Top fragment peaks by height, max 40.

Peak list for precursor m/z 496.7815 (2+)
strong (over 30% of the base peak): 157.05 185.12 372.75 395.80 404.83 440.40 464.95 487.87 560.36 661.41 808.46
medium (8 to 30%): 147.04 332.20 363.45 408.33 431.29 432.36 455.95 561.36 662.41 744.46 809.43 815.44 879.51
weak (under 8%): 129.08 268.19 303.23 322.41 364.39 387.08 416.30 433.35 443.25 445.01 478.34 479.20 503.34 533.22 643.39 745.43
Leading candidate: LAM(ox)TGSIRK, confident
Mods: oxidation on M3
Error: -0.0 ppm
Intensity explained: 63%
Backbone bonds with an ion: 8 of 8
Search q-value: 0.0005
Source protein: Fructose-bisphosphate aldolase (Ccel_2222, B8I4R0)
Protein positions: 263-271
Precursor neutral mass: 991.548 Da
Stretches of unproven order: none
Annotation: y7++ 404.83 | y8++ 440.40 | y6 661.41 | parent-H2O++ 487.87 | y7 808.46 | y5 560.36 | b2 185.12 | a2 157.05 | y6 isotope 662.41 | y8 879.51 | y8-H2O++ 431.29 | b3 332.20 | y7 isotope 809.43 | y1 147.04 | y5 isotope 561.36 | y1-H2O 129.08 | y4 503.34 | y6-H2O 643.39 | y2 303.23 | y3 416.30

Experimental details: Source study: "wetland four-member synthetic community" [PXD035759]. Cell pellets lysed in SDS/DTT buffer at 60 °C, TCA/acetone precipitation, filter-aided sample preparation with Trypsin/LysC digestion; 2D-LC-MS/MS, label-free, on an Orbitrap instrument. The peptides result from digestion with trypsin. Instrument: LTQ Orbitrap Elite, HCD. MS2 resolution: low (0.5 m/z tolerance).